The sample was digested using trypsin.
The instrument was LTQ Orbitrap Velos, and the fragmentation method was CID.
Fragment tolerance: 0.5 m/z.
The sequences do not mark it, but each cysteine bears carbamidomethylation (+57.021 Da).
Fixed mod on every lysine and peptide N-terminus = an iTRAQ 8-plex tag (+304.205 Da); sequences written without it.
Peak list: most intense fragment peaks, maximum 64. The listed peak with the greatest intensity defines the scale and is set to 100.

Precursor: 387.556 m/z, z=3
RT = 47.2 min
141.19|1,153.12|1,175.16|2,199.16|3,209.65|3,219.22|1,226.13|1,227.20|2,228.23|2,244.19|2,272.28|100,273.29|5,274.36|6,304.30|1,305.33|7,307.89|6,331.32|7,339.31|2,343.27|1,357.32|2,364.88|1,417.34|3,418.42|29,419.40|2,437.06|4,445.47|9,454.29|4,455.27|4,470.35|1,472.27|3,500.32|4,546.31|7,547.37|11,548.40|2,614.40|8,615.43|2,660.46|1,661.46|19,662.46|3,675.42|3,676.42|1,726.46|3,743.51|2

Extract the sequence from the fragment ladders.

The precursor appears at m/z 387.556 with charge 3+; its neutral mass is 1159.646 Da.

y series, C-terminal residue first, counted from water plus a proton (19.018):
y1 175.16: +156.14 = R
y2 272.28: +97.12 = P
y4 500.32: +228.04 = a gap consistent with D + L/I, or E + V, or M + P, or N + N
y5 614.40: +114.08 = N
Whole peptide (MH+) minus the last y ion: 546.25 = a gap consistent with E + L/I, or N + Q, after taking off the terminal +304.21

b-ion ladder, read starting at the N-terminus, from a single proton (1.007):
b1 418.42: +417.41 = L/I with the terminal +304.21
b2 547.37: +128.95 = E
b3 661.46: +114.09 = N

So far the sequence reads LEN<228.04>PR, with masses in place of the unread parts. Leu and Ile weigh the same, so both are written L.

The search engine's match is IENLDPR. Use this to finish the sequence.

228.04 Da is LD, whose residues add up to 228.111.
The whole peptide comes to 1159.650 Da, against 1159.646 measured.

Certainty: 0.98
Fragment matches: y1 175.16 | y2 272.28 | y5++ 307.89 | b1 418.42 | b1 13C 419.40 | b5++ 445.47 | y4 500.32 | b2 547.37 | b2 13C 548.40 | y5 614.40 | y5 13C 615.43 | b3 661.46 | b3 13C 662.46